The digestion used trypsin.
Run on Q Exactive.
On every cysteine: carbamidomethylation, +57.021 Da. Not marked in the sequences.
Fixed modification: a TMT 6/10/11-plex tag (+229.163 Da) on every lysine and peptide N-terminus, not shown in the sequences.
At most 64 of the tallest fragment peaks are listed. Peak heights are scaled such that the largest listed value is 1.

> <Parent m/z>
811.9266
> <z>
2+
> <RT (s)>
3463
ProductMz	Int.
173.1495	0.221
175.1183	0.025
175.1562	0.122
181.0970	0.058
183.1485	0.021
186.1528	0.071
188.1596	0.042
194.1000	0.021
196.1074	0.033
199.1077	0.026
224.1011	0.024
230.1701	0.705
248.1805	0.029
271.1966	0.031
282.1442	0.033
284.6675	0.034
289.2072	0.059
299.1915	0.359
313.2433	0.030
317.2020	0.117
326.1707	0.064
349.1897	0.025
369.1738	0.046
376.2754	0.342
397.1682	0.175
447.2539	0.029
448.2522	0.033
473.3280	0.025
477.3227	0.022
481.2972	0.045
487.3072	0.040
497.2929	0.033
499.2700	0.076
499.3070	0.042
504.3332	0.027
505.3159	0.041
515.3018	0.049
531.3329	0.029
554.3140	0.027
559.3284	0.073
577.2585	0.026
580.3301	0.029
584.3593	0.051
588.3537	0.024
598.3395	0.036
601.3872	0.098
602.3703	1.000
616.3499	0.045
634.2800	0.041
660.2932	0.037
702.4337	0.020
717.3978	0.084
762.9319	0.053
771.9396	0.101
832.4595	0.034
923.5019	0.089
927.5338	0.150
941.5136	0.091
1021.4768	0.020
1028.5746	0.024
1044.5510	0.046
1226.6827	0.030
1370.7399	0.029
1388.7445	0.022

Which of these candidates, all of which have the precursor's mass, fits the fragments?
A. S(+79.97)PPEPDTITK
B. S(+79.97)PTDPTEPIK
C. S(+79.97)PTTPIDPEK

C
Totals of matched b and y ions: 4 for A, 4 for B and 9 for C.

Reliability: 0.99
Explained peaks:
y3	602.3703
cleaved tag	230.1701
y1	376.2754
b1	397.1682
y6	927.5338
b7-H3PO4	923.5019
y4	717.3978
internal PID	326.1707
internal PT-H2O	181.0970
precursor-H3PO4++	762.9319
y3-H2O	584.3593
a1	369.1738
y2	505.3159
y2-H2O	487.3072
b4-H3PO4	598.3395
b3-H3PO4	497.2929
y9	1226.6827
internal PT	199.1077
b3-H2O	577.2585
y7	1028.5746
b7	1021.4768